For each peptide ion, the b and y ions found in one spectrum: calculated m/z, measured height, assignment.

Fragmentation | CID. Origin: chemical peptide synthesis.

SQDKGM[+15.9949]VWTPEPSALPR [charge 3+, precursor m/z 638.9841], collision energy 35
BEGIN PEAKS
272.172 ... 4 (y2)
320.692 ... 15 (y6^2)
385.256 ... 4 (y3)
433.740 ... 100 (y8^2)
456.293 ... 4 (y4)
459.220 ... 4 (b4)
474.716 ... 19 (b8^2)
484.264 ... 17 (y9^2)
516.241 ... 17 (b5)
525.240 ... 62 (b9^2)
543.325 ... 6 (y5)
573.766 ... 6 (b10^2)
577.304 ... 9 (y10^2)
626.838 ... 43 (y11^2)
640.378 ... 4 (y6)
663.277 ... 9 (b6)
686.814 ... 2 (b12^2)
728.866 ... 4 (y13^2)
730.330 ... 4 (b13^2)
762.345 ... 13 (b7)
765.848 ... 4 (b14^2)
769.420 ... 13 (y7)
822.390 ... 4 (b15^2)
850.427 ... 9 (y15^2)
866.473 ... 92 (y8)
870.917 ... 4 (b16^2)
948.424 ... 13 (b8)
967.521 ... 15 (y9)
1049.472 ... 51 (b9)
1275.567 ... 4 (b11)
END PEAKS

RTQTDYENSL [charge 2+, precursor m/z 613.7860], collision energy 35
BEGIN PEAKS
219.134 ... 4 (y2)
333.177 ... 4 (y3)
386.215 ... 4 (b3)
447.701 ... 1 (b7^2)
462.219 ... 5 (y4)
487.262 ... 3 (b4)
504.723 ... 4 (b8^2)
548.239 ... 100 (b9^2)
602.289 ... 4 (b5)
625.283 ... 3 (y5)
740.310 ... 1 (y6)
765.353 ... 11 (b6)
841.357 ... 2 (y7)
894.395 ... 15 (b7)
1008.438 ... 15 (b8)
1095.470 ... 4 (b9)
END PEAKS

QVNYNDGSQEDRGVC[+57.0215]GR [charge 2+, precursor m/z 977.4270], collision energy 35
BEGIN PEAKS
392.171 ... 3 (y3)
548.261 ... 12 (y5)
610.775 ... 100 (y11^2)
619.283 ... 1 (b5)
668.289 ... 2 (y12^2)
704.362 ... 28 (y6)
734.310 ... 8 (b6)
806.842 ... 3 (y14^2)
819.389 ... 6 (y7)
861.860 ... 2 (b15^2)
863.864 ... 3 (y15^2)
890.371 ... 1 (b16^2)
913.398 ... 8 (y16^2)
948.432 ... 3 (y8)
1135.465 ... 1 (b10)
1220.544 ... 29 (y11)
1250.492 ... 5 (b11)
END PEAKS